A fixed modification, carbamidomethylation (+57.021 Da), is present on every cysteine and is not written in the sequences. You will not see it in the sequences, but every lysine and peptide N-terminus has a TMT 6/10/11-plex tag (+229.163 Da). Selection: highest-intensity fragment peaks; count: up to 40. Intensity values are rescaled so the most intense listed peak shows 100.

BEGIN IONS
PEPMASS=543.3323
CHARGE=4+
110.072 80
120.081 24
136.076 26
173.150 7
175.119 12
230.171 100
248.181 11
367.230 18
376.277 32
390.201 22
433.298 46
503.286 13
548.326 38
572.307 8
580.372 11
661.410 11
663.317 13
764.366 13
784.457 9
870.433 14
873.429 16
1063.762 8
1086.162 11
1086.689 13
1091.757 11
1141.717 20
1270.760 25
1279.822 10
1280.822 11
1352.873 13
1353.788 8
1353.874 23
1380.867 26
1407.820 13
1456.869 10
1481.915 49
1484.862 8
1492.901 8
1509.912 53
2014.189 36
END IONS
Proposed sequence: KKFMGTELN[+0.9840]GK, confident
Mods: deamidation on N9; Chemical formula: C87[13C]16H172N18[15N]4O25S; Theoretical neutral mass: 2169.3003 Da; Precursor error: -0.1 ppm; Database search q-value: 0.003; Protein: D-3-phosphoglycerate dehydrogenase (PHGDH, O43175); Measured neutral mass: 2169.300 Da
Labelled peaks: 120.08 immonium F, 230.17 intact tag, 376.28 y1, 433.30 y2, 548.33 y3, 661.41 y4, 1063.76 a3, 1091.76 b3, 1279.82 b5, 1280.82 b5 13C, 1352.87 a6, 1380.87 b6, 1481.92 a7, 1509.91 b7

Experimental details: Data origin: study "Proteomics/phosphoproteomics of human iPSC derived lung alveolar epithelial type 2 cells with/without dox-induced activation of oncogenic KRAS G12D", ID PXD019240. The biological material was derived from Homo sapiens. The sample: strain: iPSC line with NKX2-1 GFP and SFTPC tdTomato reporters; material: iPSC-derived alveolar epithelial type 2 cells; genotype: doxycycline-inducible KRAS G12D in AAVS1; extract: whole proteome; tmt mix: doxycycline vs vehicle. The proteins underwent trypsin digestion. These spectra were measured on Q Exactive HF-X. These are deconvoluted peaks, so an ion of higher charge, the precursor included, can appear at its 1+ m/z.